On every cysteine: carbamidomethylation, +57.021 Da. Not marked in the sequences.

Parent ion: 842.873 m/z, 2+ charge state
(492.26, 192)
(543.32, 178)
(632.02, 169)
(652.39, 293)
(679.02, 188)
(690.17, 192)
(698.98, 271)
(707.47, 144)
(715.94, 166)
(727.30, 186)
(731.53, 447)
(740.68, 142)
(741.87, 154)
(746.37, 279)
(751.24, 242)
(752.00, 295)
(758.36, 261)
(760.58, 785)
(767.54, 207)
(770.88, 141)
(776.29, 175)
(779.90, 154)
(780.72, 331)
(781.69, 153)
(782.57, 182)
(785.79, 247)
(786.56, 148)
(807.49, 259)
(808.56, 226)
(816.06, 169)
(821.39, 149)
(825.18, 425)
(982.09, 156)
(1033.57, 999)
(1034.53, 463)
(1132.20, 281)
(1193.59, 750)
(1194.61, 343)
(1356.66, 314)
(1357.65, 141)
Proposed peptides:
* SGLAYCPNDYHQLF (prob. 80%)
Neutral mass: 1683.731 Da
Annotation: 707.47 is y5, 1033.57 is y8, 1193.59 is y9, 1356.66 is y10, 679.02 is y10^2+, 770.88 is y12^2+, 492.26 is b5, 652.39 is b6, 760.58 is b13^2+, 1034.53 is y8 iso1, 1194.61 is y9 iso1, 1357.65 is y10 iso1

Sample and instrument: The sample derives from Homo sapiens. Conditions of this sample: strain: U1 (HIV-1 infected promonocytic cell line); material: cell lysate, PMA-differentiated monocyte-derived macrophages; treatment: biotinylated cannabidiol bait; extract: streptavidin pull-down, low salt wash (TNE50 + 0.1% NP40). Cleavage enzyme: trypsin. The measurements used Orbitrap Fusion as the mass spectrometer and CID for fragmentation. Expect fragment mass errors of up to 0.5 m/z.